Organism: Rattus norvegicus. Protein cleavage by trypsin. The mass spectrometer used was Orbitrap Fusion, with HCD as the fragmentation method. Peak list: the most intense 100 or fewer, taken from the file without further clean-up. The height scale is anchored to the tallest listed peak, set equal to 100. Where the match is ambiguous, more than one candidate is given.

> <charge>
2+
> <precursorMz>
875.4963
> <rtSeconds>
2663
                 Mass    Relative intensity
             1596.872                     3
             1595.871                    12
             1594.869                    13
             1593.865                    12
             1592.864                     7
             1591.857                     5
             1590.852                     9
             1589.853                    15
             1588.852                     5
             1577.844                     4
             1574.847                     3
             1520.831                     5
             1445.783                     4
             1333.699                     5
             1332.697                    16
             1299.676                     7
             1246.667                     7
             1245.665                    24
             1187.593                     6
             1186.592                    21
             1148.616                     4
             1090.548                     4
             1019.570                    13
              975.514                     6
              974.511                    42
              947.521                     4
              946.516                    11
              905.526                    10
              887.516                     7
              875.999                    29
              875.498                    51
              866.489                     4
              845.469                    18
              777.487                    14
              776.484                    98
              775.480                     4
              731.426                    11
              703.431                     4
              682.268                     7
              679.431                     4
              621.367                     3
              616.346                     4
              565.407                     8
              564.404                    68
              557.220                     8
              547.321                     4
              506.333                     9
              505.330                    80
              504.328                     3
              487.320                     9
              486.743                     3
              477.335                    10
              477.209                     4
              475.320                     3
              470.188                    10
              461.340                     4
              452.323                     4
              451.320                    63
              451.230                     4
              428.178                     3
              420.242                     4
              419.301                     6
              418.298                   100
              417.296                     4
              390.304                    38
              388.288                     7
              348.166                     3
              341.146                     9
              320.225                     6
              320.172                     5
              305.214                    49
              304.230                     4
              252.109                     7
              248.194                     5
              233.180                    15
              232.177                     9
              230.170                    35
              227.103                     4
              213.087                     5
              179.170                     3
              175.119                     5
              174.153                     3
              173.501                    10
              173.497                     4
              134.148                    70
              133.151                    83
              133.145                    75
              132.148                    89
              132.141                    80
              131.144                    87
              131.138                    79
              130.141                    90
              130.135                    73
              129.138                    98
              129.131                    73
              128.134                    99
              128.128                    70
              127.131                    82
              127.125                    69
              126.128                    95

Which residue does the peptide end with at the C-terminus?
Lysine, i.e. K.

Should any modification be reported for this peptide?
Yes, it carries a TMTpro tag on the N-terminus and a TMTpro tag on K10.

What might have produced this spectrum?
[TMTpro]-LSPENEPDLK[TMTpro] [confident]

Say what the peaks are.
451.320 (y1), 564.404 (y2), 679.431 (y3), 776.484 (y4), 905.526 (y5), 1019.570 (y6), 1148.616 (y7), 1245.665 (y8), 1332.697 (y9), 418.298 (b1), 505.330 (b2), 731.426 (b4), 845.469 (b5), 974.511 (b6), 1186.592 (b8), 1299.676 (b9), 887.516 (y5-H2O), 487.320 (b2-H2O), 390.304 (a1), 477.335 (a2), 703.431 (a4), 946.516 (a6), 866.489 (prec-H2O++), 875.498 (prec++), 213.087 (PD internal), 227.103 (PE internal), 341.146 (PEN internal), 428.178 (SPEN internal), 470.188 (PENE internal), 682.268 (PENEPD internal), 305.214 (tag ion), 126.128 (reporter ion), 127.125 (reporter ion), 127.131 (reporter ion), 128.128 (reporter ion), 128.134 (reporter ion), 129.131 (reporter ion), 129.138 (reporter ion), 130.135 (reporter ion), 130.141 (reporter ion), 131.138 (reporter ion), 131.144 (reporter ion), 132.141 (reporter ion), 132.148 (reporter ion), 133.145 (reporter ion), 133.151 (reporter ion), 134.148 (reporter ion), 419.301 (b1 iso1), 452.323 (y1 iso1), 506.333 (b2 iso1), 565.407 (y2 iso1), 777.487 (y4 iso1), 875.999 (prec++ iso1), 947.521 (a6 iso1), 975.514 (b6 iso1), 1187.593 (b8 iso1), 1246.667 (y8 iso1), 1333.699 (y9 iso1)

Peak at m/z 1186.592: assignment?
You are looking at b8 at m/z 1186.592, which corresponds to the first 8 residues (LSPENEPD), charge 1+.

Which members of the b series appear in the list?
b1, b2, b4, b5, b6, b8 and b9.